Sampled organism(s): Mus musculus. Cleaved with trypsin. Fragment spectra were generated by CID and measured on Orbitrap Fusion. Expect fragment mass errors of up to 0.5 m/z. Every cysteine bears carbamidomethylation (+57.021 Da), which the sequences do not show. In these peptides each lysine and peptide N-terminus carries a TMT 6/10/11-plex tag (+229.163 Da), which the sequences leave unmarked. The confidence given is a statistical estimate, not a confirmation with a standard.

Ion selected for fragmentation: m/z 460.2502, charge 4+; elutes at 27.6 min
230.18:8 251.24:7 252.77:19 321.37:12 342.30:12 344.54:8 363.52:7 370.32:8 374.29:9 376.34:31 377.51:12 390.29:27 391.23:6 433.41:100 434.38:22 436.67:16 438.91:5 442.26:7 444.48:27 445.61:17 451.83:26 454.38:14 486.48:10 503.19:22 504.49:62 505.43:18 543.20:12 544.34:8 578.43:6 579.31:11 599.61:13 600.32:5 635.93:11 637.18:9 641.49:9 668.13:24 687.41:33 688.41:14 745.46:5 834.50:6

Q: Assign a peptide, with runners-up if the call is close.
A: CAPEM[Oxidation]HLIHAGK
Confidence in the match: almost certain, 99%

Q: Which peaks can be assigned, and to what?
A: 376.34 -> y1; 433.41 -> y2; 504.49 -> y3; 252.77 -> y3^2; 641.49 -> y4; 321.37 -> y4^2; 503.19 -> y7^2; 390.29 -> b1; 687.41 -> b4; 834.50 -> b5; 543.20 -> b7^2; 599.61 -> b8^2; 668.13 -> b9^2; 486.48 -> b6^2 or y3-H2O; 391.23 -> b1 13C; 505.43 -> y3 13C; 688.41 -> b4 13C

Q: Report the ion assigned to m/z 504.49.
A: m/z 504.49 is due to y3, that is, the last 3 residues (AGK), charge 1+.

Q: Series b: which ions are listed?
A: b1, b4, b5, b7, b8 and b9.